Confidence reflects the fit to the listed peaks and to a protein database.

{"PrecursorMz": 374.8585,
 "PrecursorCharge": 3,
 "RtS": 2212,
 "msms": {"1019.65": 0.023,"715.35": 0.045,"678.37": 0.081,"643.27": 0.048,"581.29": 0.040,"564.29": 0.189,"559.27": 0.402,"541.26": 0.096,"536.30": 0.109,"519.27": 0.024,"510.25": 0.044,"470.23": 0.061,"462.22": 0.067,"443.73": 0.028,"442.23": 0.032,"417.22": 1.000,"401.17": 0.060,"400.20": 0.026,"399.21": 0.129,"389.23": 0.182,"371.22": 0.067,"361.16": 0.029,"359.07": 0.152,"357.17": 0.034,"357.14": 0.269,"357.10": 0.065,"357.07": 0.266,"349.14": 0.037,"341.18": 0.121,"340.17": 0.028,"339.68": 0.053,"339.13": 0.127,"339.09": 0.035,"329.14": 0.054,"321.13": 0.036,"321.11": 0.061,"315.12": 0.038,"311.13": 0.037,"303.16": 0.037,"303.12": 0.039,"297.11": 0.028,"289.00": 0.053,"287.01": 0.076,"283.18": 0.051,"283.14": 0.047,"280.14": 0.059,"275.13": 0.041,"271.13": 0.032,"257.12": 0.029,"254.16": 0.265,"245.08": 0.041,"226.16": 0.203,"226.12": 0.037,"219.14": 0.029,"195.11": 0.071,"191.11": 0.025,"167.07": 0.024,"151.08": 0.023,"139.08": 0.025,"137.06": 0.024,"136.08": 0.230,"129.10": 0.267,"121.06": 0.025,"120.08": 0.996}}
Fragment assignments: y4 at 462.22, y5 at 559.27, y5(2+) at 280.14, b2 at 254.16, b3 at 417.22, b4 at 564.29, y5-H2O at 541.26, y5-H2O(2+) at 271.13, b3-H2O at 399.21, b3-NH3 at 400.20, b7-H2O(2+) at 443.73, a3 at 389.23, a4 at 536.30, int. PK at 226.16, int. DE at 245.08, int. PKD at 341.18, int. PKDE at 470.23, imm(F) at 120.08, imm(Y) at 136.08
Best match: RPYFPKDEA (0.99)
Mods: none
Error: +2.8 ppm
Matched intensity: 61%
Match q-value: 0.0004
From protein: Protein O-GlcNAcase (OGA, O60502)
Protein positions: 718-726

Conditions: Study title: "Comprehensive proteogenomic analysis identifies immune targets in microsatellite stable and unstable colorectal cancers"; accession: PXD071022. Sample: Homo sapiens. Experimental condition: material: primary tumor tissue (large intestine); clinical group: mucinous adenocarcinoma; extract: HLA class I peptides (W6/32 immunoprecipitation). Was there a digestion step? No, the peptides were measured without protease treatment. The peptides were measured on Orbitrap Ascend.